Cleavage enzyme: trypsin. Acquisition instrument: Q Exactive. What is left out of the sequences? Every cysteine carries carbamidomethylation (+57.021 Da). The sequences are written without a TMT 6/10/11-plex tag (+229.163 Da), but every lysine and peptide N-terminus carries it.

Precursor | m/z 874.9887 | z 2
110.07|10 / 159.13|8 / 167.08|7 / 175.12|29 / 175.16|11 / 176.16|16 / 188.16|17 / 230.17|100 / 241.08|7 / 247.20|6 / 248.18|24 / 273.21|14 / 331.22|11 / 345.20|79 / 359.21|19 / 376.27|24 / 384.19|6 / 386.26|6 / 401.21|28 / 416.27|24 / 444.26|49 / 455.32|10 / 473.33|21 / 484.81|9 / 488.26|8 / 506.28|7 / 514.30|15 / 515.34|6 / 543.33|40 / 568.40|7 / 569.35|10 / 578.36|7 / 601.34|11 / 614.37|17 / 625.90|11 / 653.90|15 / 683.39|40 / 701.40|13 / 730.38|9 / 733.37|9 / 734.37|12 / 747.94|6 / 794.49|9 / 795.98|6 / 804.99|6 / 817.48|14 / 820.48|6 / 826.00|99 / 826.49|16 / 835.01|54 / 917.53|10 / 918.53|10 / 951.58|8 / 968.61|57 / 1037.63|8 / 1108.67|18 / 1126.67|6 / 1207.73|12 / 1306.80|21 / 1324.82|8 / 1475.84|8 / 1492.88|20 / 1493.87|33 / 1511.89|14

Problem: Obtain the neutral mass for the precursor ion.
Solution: Computed: 1747.963 Da. Method: (m/z − 1.00728) × 2.

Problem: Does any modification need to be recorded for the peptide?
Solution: Yes, phosphorylation on S5.

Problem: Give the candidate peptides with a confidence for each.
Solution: DVVAS(+79.97)PKLPER, probability 0.99

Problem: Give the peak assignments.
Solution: 175.12 [y_1]; 230.17 [tag ion]; 345.20 [b_1]; 384.19 [y_3-NH3]; 401.21 [y_3]; 416.27 [a_2]; 444.26 [b_2]; 455.32 [internal-PK]; 484.81 [y_6++]; 514.30 [y_4]; 515.34 [a_3]; 543.33 [b_3]; 568.40 [internal-PKL]; 569.35 [b_7-H3PO4++]; 614.37 [b_4]; 625.90 [b_8-H3PO4++]; 653.90 [y_10-H3PO4++]; 683.39 [b_5-H3PO4]; 794.49 [internal-PKLPE]; 826.00 [parent-H3PO4++]; 951.58 [y_6-NH3]; 968.61 [y_6]; 1037.63 [y_7-H3PO4]; 1108.67 [y_8-H3PO4]; 1207.73 [y_9-H3PO4]; 1306.80 [y_10-H3PO4]